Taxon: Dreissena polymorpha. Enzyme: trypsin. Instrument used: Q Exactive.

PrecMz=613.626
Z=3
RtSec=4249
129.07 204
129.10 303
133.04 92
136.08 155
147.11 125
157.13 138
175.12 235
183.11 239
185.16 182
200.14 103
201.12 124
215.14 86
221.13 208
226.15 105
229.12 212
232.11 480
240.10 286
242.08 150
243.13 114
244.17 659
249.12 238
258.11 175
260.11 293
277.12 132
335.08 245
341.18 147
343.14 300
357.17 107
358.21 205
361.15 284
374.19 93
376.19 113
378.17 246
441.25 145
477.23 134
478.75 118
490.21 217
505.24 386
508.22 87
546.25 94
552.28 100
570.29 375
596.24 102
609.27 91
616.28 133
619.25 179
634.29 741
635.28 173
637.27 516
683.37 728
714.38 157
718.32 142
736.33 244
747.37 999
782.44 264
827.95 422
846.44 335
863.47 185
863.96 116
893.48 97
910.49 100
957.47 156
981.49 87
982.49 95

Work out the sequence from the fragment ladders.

A precursor at m/z 613.626 with charge 3+ means a neutral mass of 1837.856 Da.

We read the y series from the C-terminus, starting from water plus a proton (19.018):
y1 147.11: +128.09 = K
y2 244.17: +97.06 = P
y3 358.21: +114.04 = N
y4 505.24: +147.03 = M(+15.99)
y5 634.29: +129.05 = E
y6 747.37: +113.08 = L/I
y7 846.44: +99.07 = V
Mass difference, last y ion to MH+: 992.42 = a stretch of undetermined residues

b ions in order from the N-terminus, measured from a proton (1.007):
b2 260.11: +259.10 = a gap consistent with C(+57.02) + V, or M + Q
b3 361.15: +101.04 = T
b4 508.22: +147.07 = F
b5 637.27: +129.05 = E
b6 736.33: +99.06 = V

Between the cleavages of b 736.33 and y 846.44, by the precursor mass: 257.10 = a gap consistent with A + W, or C(+57.02) + P, or E + Q

Together the steps give [gap 259.10]TFEV[gap 257.10]VLEM[Oxidation]NPK, with each open stretch written as its mass. I and L are not distinguished.

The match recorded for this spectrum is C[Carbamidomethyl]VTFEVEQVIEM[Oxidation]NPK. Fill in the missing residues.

The gap of 259.10 is C[Carbamidomethyl]V, calculated 259.099.
The gap of 257.10 is EQ, calculated 257.101.
The whole peptide comes to 1837.859 Da, against 1837.856 measured.

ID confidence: 99%
Fragment matches: {"129.10": "y1-H2O", "133.04": "a1", "147.11": "y1", "183.11": "int VT-H2O", "201.12": "int VT", "215.14": "int IE-CO", "221.13": "int TF-CO", "226.15": "y2-H2O", "229.12": "int EV", "232.11": "a2", "240.10": "int EQ-H2O", "243.13": "int IE", "244.17": "y2", "249.12": "int TF", "258.11": "int EQ", "260.11": "b2", "277.12": "int FE", "341.18": "y3-NH3", "343.14": "b3-H2O", "357.17": "int VEQ", "358.21": "y3", "361.15": "b3", "374.19": "y6++", "376.19": "int FEV", "378.17": "int TFE", "441.25": "y4-CH4SO", "477.23": "int VTFE", "478.75": "y8-H2O++", "490.21": "b4-H2O", "505.24": "y4", "508.22": "b4", "552.28": "y9++", "570.29": "y5-CH4SO", "609.27": "a5", "616.28": "y5-H2O", "619.25": "b5-H2O", "634.29": "y5", "637.27": "b5", "683.37": "y6-CH4SO", "718.32": "b6-H2O", "736.33": "b6", "747.37": "y6", "782.44": "y7-CH4SO", "846.44": "y7", "957.47": "y8-NH3"}